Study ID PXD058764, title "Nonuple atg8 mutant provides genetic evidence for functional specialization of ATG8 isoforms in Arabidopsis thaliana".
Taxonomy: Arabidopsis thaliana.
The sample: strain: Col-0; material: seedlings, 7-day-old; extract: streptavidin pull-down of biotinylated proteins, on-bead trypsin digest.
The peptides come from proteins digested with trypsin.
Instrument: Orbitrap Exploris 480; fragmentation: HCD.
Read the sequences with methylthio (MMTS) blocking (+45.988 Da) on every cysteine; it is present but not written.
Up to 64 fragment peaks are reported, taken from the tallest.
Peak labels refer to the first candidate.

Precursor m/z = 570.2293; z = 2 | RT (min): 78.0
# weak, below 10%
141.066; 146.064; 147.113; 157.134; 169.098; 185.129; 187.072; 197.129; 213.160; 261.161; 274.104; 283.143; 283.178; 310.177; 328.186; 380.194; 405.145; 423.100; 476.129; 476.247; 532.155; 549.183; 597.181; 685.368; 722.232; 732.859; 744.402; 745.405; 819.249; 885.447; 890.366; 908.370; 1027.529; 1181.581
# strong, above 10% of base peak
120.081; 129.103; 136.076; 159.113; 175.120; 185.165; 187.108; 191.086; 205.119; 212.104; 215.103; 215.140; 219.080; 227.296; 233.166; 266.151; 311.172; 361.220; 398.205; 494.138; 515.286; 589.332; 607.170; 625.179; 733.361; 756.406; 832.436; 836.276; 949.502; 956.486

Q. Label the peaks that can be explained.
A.
205.119  y2 +SV
515.286  y5 +PNV
219.080  b2 +MS
405.145  b4 +GE
625.179  b6 +CA
722.232  b7 +P
836.276  b8 +N
187.108  y2-H2O
607.170  b6-H2O
819.249  b8-NH3
191.086  a2
597.181  a6
274.104  internal-SGE
283.143  internal-APN
311.172  internal-PNV
398.205  internal-PNVS
423.100  internal-SGEC

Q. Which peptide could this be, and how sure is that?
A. MSGECAPNVSV
Certainty: secure, 99%

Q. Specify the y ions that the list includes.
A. y2 and y5.